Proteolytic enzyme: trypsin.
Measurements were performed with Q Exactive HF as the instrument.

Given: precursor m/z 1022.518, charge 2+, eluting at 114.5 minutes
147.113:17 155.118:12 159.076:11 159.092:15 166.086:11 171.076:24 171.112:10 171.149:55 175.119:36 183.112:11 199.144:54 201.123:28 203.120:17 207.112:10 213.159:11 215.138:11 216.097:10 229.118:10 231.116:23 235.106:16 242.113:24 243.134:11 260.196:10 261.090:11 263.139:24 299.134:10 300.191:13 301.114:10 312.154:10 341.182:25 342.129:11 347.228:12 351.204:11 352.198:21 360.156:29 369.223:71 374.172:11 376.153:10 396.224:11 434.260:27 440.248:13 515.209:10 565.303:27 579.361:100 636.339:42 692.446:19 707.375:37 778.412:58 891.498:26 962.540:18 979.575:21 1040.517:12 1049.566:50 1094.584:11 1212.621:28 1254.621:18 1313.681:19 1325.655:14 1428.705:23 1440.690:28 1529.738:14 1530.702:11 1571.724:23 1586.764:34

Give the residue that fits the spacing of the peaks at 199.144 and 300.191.
The gap amounts to 101.047; the matching residue is threonine (T) at residue mass 101.048.

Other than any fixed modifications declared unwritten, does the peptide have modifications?
No, none to report.

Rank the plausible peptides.
VVTSAGTDTYSAIAAAMSSLK, probability 99%

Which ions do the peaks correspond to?
147.11: y1
159.08: internal-SA
171.15: a2
183.11: internal-VT-H2O
199.14: b2
201.12: internal-VT
216.10: internal-SAG
260.20: y2
300.19: b3
347.23: y3
434.26: y4
440.25: b5-H2O
565.30: y5
636.34: y6
707.38: y7
778.41: y8
891.50: y9
962.54: y10
1049.57: y11
1212.62: y12
1313.68: y13
1428.71: y14
1529.74: y15
1586.76: y16

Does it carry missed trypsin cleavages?
None.